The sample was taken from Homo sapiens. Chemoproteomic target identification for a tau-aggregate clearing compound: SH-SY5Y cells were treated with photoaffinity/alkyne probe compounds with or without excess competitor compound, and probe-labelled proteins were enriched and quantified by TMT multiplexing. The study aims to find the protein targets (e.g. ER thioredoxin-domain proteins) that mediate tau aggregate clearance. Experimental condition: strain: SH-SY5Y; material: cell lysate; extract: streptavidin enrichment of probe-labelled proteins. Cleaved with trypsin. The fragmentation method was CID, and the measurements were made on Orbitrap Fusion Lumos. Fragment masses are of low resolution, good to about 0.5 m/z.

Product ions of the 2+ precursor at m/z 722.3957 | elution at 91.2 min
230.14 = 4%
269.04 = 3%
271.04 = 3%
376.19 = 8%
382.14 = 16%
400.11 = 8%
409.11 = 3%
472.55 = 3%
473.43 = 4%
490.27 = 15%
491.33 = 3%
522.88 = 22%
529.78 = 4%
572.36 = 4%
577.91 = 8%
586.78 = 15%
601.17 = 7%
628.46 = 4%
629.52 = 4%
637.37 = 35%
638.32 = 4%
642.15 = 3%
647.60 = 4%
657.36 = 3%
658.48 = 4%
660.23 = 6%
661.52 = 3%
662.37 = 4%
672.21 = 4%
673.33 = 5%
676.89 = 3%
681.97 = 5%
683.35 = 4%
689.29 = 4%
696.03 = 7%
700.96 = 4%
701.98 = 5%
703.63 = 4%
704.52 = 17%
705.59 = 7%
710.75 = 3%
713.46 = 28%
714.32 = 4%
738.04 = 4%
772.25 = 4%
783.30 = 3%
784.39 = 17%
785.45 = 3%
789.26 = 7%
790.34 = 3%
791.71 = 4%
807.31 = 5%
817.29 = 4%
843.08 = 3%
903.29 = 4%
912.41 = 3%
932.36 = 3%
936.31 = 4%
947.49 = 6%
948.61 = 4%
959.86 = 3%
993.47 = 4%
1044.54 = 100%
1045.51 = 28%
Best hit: LGTQPYFFNK[TMT6plex] (99%)
Modified residues: a TMT 6/10/11-plex tag on K10 | Chemical formula: C67[13C]4H103N14[15N]O17 | Calculated mass: 1442.7761 Da | Precursor error: +0.5 ppm | Cleavages seen: 7 of 9 | From protein: Metaxin-2 (MTX2, O75431) | Protein positions: 197-206 | Neutral mass: 1442.777 Da | Residues whose order the peaks leave open: L1-T3
Labelled peaks: 376.19 y1, 382.14 b4-H2O, 400.11 b4, 490.27 y2, 491.33 y2 M+1, 522.88 y6++, 586.78 y7++, 637.37 y3, 638.32 y3 M+1, 660.23 b6, 713.46 precursor-H2O++, 784.39 y4, 785.45 y4 M+1, 789.26 b7-H2O, 807.31 b7, 936.31 b8-H2O, 947.49 y5, 948.61 y5 M+1, 1044.54 y6, 1045.51 y6 M+1